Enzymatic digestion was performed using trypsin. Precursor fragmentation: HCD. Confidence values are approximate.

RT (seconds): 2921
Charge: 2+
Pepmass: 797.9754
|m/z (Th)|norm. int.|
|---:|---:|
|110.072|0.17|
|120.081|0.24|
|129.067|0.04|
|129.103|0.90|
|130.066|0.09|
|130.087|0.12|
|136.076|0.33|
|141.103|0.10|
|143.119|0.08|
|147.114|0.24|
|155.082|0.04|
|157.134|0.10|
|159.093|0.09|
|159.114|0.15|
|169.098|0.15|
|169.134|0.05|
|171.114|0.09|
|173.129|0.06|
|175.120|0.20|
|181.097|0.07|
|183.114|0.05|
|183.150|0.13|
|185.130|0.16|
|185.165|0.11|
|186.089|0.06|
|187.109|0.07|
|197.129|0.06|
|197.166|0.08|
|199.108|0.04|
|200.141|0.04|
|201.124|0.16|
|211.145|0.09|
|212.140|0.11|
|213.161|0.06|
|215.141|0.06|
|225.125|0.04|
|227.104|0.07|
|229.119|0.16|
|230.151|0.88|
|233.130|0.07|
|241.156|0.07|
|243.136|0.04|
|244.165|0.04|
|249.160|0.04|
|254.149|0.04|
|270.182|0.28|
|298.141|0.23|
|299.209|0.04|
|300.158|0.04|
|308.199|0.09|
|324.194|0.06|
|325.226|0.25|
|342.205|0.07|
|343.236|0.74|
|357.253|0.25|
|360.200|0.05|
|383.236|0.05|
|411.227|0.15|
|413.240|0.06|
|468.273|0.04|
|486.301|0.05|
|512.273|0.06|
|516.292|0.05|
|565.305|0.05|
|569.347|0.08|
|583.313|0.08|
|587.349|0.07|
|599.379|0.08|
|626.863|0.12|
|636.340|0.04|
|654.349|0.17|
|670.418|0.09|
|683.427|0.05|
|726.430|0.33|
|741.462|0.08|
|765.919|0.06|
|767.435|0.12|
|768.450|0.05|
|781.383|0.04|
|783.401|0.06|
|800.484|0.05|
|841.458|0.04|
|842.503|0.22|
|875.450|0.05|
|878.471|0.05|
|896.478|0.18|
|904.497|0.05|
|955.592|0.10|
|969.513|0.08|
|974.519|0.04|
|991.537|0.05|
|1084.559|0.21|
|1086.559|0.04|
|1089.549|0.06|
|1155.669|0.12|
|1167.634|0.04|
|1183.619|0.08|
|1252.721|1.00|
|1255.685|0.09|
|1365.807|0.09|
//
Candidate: TKIPAEITAALEPIK (confidence 99%)
Elemental formula: C73H127N17O22 | Precursor error: +1.3 ppm | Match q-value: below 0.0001 | Order not shown by the fragments: T1-K2, A5-E6, L11-E12, P13-I14
Interpreted peaks: 129.103 y1-H2O; 130.087 y1-NH3; 147.114 y1; 212.140 b2-H2O; 230.151 b2; 298.141 PAE internal; 325.226 b3-H2O; 343.236 b3; 357.253 y3; 411.227 IPAE internal; 413.240 y8-NH3^2+; 512.273 PAEIT internal; 583.313 PAEITA internal; 599.379 y5; 626.863 y12^2+; 670.418 y6; 741.462 y7; 842.503 y8; 955.592 y9; 1155.669 y11; 1252.721 y12; 1365.807 y13
Probably co-isolated: EVIAVDQDPLGVQGR/2 at m/z 798.42, with 175.120 y1; 229.119 b2; 342.205 b3; 360.200 y3; 516.292 y5; 726.430 y7; 841.458 y8; 969.513 y9; 1183.619 y11